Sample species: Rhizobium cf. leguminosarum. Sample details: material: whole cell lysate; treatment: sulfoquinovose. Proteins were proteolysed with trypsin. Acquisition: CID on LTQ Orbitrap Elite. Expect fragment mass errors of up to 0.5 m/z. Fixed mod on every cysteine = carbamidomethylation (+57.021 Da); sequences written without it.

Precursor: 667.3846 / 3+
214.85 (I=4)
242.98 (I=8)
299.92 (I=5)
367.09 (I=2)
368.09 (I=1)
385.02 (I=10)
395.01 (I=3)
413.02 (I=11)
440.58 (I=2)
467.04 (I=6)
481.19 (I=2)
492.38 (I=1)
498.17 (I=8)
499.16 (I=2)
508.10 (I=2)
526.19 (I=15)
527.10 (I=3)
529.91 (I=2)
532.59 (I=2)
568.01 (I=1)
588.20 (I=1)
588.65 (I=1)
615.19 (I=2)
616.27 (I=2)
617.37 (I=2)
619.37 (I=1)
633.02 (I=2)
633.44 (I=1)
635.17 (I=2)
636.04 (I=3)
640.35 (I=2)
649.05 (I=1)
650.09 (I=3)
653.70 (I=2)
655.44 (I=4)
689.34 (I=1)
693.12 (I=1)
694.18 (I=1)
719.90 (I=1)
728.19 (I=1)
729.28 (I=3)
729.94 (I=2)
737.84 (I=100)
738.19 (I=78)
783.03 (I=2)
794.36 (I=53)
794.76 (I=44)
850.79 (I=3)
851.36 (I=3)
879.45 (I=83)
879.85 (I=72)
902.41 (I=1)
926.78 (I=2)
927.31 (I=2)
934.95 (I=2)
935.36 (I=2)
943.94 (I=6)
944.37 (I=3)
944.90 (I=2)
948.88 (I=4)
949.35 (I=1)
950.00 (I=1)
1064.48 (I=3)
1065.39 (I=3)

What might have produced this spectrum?
LEGIIPALEPSHAIAEVIK, high, 99%

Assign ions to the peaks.
737.84 (y14^2), 879.45 (y17^2), 794.36 (y15^2), 526.19 (b5), 413.02 (b4), 385.02 (a4), 498.17 (a5), 242.98 (b2), 943.94 (y18^2), 299.92 (b3), 851.36 (y16^2), 527.10 (b5 13C), 1064.48 (y10), 395.01 (b4-H2O), 653.70 (y12^2), 532.59 (y10^2)

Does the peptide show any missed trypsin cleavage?
No missed sites.

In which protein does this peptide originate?
Tryptophan synthase beta chain (trpB, B5ZV70, Rhizobium leguminosarum), residues 354 to 372 (other genes whose proteins hold it: 1).

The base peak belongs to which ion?
The identity of the m/z 737.84 peak is y14^2: the last 14 residues (PALEPSHAIAEVIK), charge 2+.